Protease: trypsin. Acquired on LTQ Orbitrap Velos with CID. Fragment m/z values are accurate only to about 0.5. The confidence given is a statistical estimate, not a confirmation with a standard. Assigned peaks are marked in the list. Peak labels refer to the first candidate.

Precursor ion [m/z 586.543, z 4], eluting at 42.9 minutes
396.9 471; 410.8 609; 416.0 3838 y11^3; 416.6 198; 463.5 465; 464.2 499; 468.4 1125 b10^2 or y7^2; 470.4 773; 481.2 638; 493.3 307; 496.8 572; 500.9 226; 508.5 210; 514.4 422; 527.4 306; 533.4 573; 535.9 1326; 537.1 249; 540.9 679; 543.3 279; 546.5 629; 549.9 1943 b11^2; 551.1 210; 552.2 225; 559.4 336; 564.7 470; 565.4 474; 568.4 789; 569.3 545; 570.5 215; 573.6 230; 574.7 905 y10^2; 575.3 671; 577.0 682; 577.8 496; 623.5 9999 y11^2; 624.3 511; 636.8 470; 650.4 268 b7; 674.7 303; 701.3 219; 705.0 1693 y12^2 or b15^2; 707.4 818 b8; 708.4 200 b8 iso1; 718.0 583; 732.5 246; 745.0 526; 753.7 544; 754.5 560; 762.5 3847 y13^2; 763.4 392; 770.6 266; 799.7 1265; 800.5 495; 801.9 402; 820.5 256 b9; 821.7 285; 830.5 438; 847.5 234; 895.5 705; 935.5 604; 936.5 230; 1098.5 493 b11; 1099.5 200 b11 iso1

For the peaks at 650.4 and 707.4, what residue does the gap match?
gap=57.0; residue=glycine (G); residue mass=57.0

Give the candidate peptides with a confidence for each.
IAHSVAAGLDYPGVGPEHAYYR [very strong, 99%]

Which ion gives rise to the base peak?
m/z 623.5 is y11^2: the last 11 residues (PGVGPEHAYYR), charge 2+.

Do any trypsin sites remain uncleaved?
No missed cleavages.

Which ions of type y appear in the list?
y10, y11 and y13.